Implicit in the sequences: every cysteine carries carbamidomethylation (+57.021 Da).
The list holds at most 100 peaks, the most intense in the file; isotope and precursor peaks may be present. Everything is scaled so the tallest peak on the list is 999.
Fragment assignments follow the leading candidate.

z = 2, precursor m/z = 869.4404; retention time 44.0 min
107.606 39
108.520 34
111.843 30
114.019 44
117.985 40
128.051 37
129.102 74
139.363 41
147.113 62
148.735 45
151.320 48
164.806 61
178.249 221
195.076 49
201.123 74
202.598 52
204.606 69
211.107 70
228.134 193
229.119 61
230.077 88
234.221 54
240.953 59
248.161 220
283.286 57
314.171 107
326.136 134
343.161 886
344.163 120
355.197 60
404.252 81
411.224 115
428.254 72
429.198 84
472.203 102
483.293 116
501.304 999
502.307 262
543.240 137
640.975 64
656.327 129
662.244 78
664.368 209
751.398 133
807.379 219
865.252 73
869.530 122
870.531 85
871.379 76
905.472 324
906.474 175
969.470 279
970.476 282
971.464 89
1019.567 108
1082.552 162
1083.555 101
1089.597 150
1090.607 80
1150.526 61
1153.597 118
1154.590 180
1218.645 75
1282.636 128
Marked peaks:
129.102  y1-18
147.113  y1
201.123  internal VT
211.107  b2-17
228.134  b2
229.119  internal DL
230.077  internal ND
248.161  y2
314.171  internal LEA
326.136  b3-17
343.161  b3
344.163  b3 isotope
355.197  internal PGVT
404.252  y4
429.198  internal DLEA
472.203  internal NDLE
483.293  y5-18
501.304  y5
502.307  y5 isotope
656.327  b6
664.368  y6
751.398  y7
905.472  y9-64
906.474  y9-64 isotope
969.470  y9
970.476  y9 isotope
1082.552  y10
1083.555  y10 isotope
1089.597  y11-64
1090.607  y11-64 isotope
1153.597  y11
1218.645  y12-64
1282.636  y12
Proposed sequence: LNDLEAIAM[+15.9949]SYPGVTK
How sure: very strong
Explained intensity: 71% | Bonds covered: 12 of 15 | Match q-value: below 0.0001 | Source protein: Ribonuclease Y (rny, A0A2M8TSH2) | Order taken from the database: L1-N2, A8-M9, G13-V14

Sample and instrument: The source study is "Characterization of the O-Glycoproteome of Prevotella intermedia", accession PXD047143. organism=Prevotella intermedia ATCC 25611 = DSM 20706. Conditions of this sample: strain: ATCC 25611. The digestion used trypsin. Which instrument? Orbitrap Fusion Lumos.